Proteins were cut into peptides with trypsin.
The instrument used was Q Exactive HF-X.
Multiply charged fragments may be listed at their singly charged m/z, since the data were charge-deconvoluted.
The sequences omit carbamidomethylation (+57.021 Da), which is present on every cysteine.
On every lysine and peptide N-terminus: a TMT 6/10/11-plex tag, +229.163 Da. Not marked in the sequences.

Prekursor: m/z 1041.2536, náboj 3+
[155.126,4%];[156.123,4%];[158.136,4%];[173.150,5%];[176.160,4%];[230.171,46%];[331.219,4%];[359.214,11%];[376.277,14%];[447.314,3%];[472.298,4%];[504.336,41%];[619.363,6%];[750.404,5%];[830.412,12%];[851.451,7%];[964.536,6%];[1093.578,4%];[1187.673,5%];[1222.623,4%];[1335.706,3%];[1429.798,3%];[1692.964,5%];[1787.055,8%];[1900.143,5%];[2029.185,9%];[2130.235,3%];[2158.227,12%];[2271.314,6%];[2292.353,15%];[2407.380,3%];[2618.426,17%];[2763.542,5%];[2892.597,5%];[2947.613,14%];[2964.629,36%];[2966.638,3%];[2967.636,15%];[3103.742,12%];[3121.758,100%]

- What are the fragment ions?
  376.277 y1 +K, 447.314 y2 +A, 504.336 y3 +G, 619.363 y4 +D, 750.404 y5 +M, 851.451 y6 +T, 964.536 y7 +L, 1093.578 y8 +E, 1222.623 y9 +E, 1335.706 y10 +L, 1692.964 y11 +K, 2292.353 y14 +KLE, 2407.380 y15 +D, 2763.542 y18 +LNE, 359.214 b1 +E, 472.298 b2 +L, 830.412 b5 +NED, 1187.673 b6 +K, 1429.798 b8 +LE, 1787.055 b9 +K, 1900.143 b10 +L, 2029.185 b11 +E, 2158.227 b12 +E, 2271.314 b13 +L, 2618.426 b16 +TMD, 331.219 a1, 2130.235 a12, 3121.758 p, 230.171 whole tag

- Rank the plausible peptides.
  ELNEDKLEKLEELTMDGAK (99%)